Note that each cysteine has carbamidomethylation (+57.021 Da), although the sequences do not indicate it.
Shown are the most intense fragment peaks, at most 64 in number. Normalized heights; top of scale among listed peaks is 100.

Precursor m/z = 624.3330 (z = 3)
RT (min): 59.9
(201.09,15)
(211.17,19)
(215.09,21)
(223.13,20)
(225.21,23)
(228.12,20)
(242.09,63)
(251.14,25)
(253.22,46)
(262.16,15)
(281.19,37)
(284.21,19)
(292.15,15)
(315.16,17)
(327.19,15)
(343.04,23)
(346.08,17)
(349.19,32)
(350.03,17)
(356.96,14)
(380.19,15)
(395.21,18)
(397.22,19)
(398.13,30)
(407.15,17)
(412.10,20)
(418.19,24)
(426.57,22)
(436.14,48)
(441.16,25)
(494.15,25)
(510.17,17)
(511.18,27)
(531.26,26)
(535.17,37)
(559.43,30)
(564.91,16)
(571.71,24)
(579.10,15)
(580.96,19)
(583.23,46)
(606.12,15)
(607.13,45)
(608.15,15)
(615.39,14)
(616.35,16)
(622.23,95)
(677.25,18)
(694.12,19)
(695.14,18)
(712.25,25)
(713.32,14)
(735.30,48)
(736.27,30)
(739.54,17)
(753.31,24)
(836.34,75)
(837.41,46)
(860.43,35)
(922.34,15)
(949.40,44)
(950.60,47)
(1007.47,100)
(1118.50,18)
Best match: YSLNSFPILTLSVSSDK
Probability: 0.99
Modifications: none
Explained intensity: 33%
Backbone bonds with an ion: 10 of 16
Source protein: Swarming motility protein SwrC (swrC, O31501)
Measured neutral mass: 1869.977 Da
What each peak is:
(201.09,15) <n/a>
(211.17,19) <n/a>
(215.09,21) <n/a>
(223.13,20) <a(2)>
(225.21,23) <n/a>
(228.12,20) <n/a>
(242.09,63) <n/a>
(251.14,25) <b(2)>
(253.22,46) <n/a>
(262.16,15) <y(2)>
(281.19,37) <n/a>
(284.21,19) <n/a>
(292.15,15) <n/a>
(315.16,17) <n/a>
(327.19,15) <n/a>
(343.04,23) <n/a>
(346.08,17) <b(3)-18>
(349.19,32) <y(3)>
(350.03,17) <n/a>
(356.96,14) <n/a>
(380.19,15) <n/a>
(395.21,18) <n/a>
(397.22,19) <n/a>
(398.13,30) <n/a>
(407.15,17) <n/a>
(412.10,20) <n/a>
(418.19,24) <n/a>
(426.57,22) <n/a>
(436.14,48) <y(4)>
(441.16,25) <n/a>
(494.15,25) <n/a>
(510.17,17) <n/a>
(511.18,27) <n/a>
(531.26,26) <n/a>
(535.17,37) <y(5)>
(559.43,30) <n/a>
(564.91,16) <n/a>
(571.71,24) <n/a>
(579.10,15) <n/a>
(580.96,19) <n/a>
(583.23,46) <n/a>
(606.12,15) <n/a>
(607.13,45) <n/a>
(608.15,15) <n/a>
(615.39,14) <n/a>
(616.35,16) <b(11)-18^2+>
(622.23,95) <y(6)>
(677.25,18) <n/a>
(694.12,19) <n/a>
(695.14,18) <n/a>
(712.25,25) <b(6)>
(713.32,14) <b(6) isotope>
(735.30,48) <y(7)>
(736.27,30) <n/a>
(739.54,17) <n/a>
(753.31,24) <n/a>
(836.34,75) <y(8)>
(837.41,46) <y(8) isotope>
(860.43,35) <n/a>
(922.34,15) <b(8)>
(949.40,44) <y(9)>
(950.60,47) <n/a>
(1007.47,100) <n/a>
(1118.50,18) <b(10)-18>

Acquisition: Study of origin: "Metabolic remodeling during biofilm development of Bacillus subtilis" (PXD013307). This sample is of Bacillus subtilis subsp. subtilis NCIB 3610 = ATCC 6051 = DSM 10 origin. The proteins were cleaved with trypsin. The peptide ions were fragmented by HCD. Expect fragment mass errors of up to 0.5 m/z.